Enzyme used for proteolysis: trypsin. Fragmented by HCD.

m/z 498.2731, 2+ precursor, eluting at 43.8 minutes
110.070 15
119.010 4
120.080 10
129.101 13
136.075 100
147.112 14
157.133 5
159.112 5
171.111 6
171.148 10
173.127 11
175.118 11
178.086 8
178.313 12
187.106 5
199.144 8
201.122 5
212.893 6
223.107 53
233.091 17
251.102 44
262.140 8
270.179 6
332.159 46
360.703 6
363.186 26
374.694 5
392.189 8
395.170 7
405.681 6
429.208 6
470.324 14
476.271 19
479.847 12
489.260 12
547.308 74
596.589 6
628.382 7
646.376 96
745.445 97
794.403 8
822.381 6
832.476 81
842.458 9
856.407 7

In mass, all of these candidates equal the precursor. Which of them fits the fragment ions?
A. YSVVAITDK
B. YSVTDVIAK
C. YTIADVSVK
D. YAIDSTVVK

(A)
Series b and y, matched ions: 9 for A, 5 for B, 3 for C and 2 for D.

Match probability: 99%
Labelled peaks: 136.075 -> Imm-Y | 745.445 -> y7 | 646.376 -> y6 | 832.476 -> y8 | 547.308 -> y5 | 223.107 -> a2 | 332.159 -> b3-H2O | 251.102 -> b2 | 363.186 -> y3 | 476.271 -> y4 | 233.091 -> b2-H2O | 147.112 -> y1 | 129.101 -> y1-H2O | 171.148 -> VV-CO internal | 262.140 -> y2 | 199.144 -> VV internal | 171.111 -> VA internal | 270.179 -> VVA internal | 187.106 -> SV internal | 159.112 -> SV-CO internal